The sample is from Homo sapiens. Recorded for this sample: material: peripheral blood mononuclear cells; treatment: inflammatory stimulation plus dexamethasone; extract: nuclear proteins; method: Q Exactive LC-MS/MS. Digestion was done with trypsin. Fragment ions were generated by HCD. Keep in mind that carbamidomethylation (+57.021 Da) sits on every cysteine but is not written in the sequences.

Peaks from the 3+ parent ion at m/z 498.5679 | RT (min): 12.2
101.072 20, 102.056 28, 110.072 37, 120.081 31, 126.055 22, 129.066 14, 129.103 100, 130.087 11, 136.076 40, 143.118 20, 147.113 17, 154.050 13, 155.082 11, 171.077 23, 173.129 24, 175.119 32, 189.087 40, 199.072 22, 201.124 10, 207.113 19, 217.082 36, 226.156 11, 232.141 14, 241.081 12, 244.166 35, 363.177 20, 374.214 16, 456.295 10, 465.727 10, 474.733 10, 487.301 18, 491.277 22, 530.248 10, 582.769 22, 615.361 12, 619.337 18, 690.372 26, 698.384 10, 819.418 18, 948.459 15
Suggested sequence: ESLSEEEAQKMGR - very high, 99%
Chemical formula: C59H100N18O25S
Mass error: -0.6 ppm
Protein match: Serrate RNA effector molecule homolog (SRRT, Q9BXP5)
Position in protein: 678-690
Species: Homo sapiens
Precursor neutral mass: 1492.682 Da
Stretches of unproven order: E1-S2, S4-E5
Annotation: 101.072: Q immonium, 102.056: a1, 175.119: y1, 189.087: a2, 199.072: b2-H2O, 217.082: b2, 232.141: y2, 363.177: y3, 465.727: y8-H2O(2+), 474.733: y8(2+), 491.277: y4, 530.248: y9-H2O(2+), 582.769: y10(2+), 619.337: y5, 690.372: y6, 819.418: y7, 948.459: y8